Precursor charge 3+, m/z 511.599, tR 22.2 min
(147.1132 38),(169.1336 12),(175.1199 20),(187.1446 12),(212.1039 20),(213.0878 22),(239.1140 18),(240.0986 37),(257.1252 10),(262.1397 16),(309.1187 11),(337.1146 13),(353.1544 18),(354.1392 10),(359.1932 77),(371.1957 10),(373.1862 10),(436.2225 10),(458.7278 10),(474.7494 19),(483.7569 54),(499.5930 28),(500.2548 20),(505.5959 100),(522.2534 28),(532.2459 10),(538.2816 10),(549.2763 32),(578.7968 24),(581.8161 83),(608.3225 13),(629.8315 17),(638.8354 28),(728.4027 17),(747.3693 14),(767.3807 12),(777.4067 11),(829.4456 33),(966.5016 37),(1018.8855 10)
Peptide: QQNPVHTQQLPDK (confidence 99%)
Modifications: none | Theoretical neutral mass: 1531.7743 Da | Explained intensity: 76% | Backbone bonds with an ion: 8 of 12 | Protein: Protein RAE1 (RAE1, Q38942) | Position in protein: 145-157 | Protein's organism: Arabidopsis thaliana | Precursor neutral mass: 1531.775 Da
Marked peaks: 147.1132 [y1]; 212.1039 [int. NP]; 213.0878 [int. PD]; 239.1140 [b2-H2O]; 240.0986 [b2-NH3]; 257.1252 [b2]; 262.1397 [y2]; 353.1544 [b3-H2O]; 354.1392 [b3-NH3]; 359.1932 [y3]; 474.7494 [y8-H2O 2+]; 483.7569 [y8 2+]; 505.5959 [precursor-H2O 3+]; 522.2534 [b9-H2O 2+]; 549.2763 [b5-H2O]; 578.7968 [b10-H2O 2+]; 581.8161 [y10 2+]; 629.8315 [y11-H2O 2+]; 638.8354 [y11 2+]; 728.4027 [y6]; 829.4456 [y7]; 966.5016 [y8]

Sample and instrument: The sample is from Arabidopsis thaliana. Peptides were produced with trypsin as the protease. Mass spectrometer used: Q Exactive.